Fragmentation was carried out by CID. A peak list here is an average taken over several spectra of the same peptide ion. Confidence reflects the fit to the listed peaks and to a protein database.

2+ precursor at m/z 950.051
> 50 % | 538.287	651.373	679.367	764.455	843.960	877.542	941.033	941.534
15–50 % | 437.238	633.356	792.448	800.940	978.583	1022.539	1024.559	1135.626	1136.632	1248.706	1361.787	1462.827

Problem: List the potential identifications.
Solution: VLSHTLLITELYQQLK
Match probability: 0.99

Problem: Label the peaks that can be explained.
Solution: {"b4": 437.24, "b5": 538.29, "b6-18": 633.36, "b6": 651.37, "y5": 679.37, "b7": 764.46, "y6": 792.45, "y14(2+)": 843.96, "b8": 877.54, "p-18(2+)": 941.03, "p-17(2+)": 941.53, "b9": 978.58, "y8": 1022.54, "y9": 1135.63, "y9 13C": 1136.63, "y10": 1248.71, "y11": 1361.79, "y12": 1462.83}

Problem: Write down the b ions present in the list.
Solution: b4, b5, b6, b7, b8 and b9.

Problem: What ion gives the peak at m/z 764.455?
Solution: At m/z 764.455: b7, corresponding to the first 7 residues (VLSHTLL), charge 1+.

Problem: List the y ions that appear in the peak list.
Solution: y5, y6, y8, y9, y10, y11, y12 and y14.